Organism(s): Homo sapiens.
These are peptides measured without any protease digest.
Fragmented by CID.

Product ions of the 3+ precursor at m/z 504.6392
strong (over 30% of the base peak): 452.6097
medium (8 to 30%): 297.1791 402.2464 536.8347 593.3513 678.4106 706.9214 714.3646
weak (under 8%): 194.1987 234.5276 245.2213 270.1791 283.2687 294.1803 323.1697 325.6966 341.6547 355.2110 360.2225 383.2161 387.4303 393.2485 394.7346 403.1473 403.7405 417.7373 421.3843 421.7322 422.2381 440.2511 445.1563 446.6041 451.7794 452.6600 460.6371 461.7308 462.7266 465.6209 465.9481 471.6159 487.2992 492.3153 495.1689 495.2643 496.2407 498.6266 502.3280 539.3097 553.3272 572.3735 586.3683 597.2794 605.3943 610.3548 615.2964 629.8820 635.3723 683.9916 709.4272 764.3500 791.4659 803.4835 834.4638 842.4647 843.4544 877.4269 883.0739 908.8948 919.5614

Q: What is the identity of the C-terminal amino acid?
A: A, that is, alanine.

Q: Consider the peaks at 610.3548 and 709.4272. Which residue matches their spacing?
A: Gap 99.0724: valine (V), residue mass 99.0684.

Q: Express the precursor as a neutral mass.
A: The expression (m/z − 1.00728) × 3 evaluates to 1510.896 Da.

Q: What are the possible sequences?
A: VGPSVVAVPLPLHRA (secure, 99%)

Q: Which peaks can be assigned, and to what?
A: 452.61 y13+++; 536.83 y10++; 706.92 y14++; 593.35 y5+; 678.41 y13++; 297.18 y5++; 402.25 y7++; 422.24 b5-H2O+; 440.25 b5+; 471.62 y14+++; 586.37 y11++; 487.30 y9++; 803.48 y7+; 709.43 b8+; 629.88 y12++; 451.78 y8++; 610.35 b7+; 383.22 y3+; 323.17 b4-H2O+; 919.56 b10+; 270.18 int(VVA)